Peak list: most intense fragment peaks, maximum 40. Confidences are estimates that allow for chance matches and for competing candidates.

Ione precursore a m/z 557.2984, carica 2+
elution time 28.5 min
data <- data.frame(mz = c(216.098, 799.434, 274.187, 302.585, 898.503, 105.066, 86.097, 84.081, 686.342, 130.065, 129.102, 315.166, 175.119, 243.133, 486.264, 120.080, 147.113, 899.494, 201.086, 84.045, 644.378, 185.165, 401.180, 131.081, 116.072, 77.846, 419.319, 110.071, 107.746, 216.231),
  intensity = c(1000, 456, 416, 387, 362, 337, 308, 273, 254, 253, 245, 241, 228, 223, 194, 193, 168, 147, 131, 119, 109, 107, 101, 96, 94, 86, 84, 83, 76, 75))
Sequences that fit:
- SQVIAEPDVR (99%)
Molecular formula: C47H80N14O17
Monoisotopic mass: 1112.5826 Da
Error: -0.3 ppm
Backbone bonds with an ion: 6 of 9
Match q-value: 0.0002
From protein: BSD domain-containing protein (ASPBRDRAFT_278438, A0A1L9UCQ2)
Protein positions: 59-68
Species: Aspergillus brasiliensis
Precursor neutral mass: 1112.582 Da
Order not shown by the fragments: S1-Q2, A5-E6, P7-D8
Marked peaks:
ion	m/z
y1	175.119
y2	274.187
y4	486.264
y6	686.342
y7	799.434
y8	898.503
b2	216.098
b3	315.166
AE internal	201.086
E-H2O immonium	84.045
L/I immonium	86.097

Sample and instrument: The specimen is from Aspergillus brasiliensis CBS 101740. The protease used was trypsin. Instrument used: Q Exactive HF.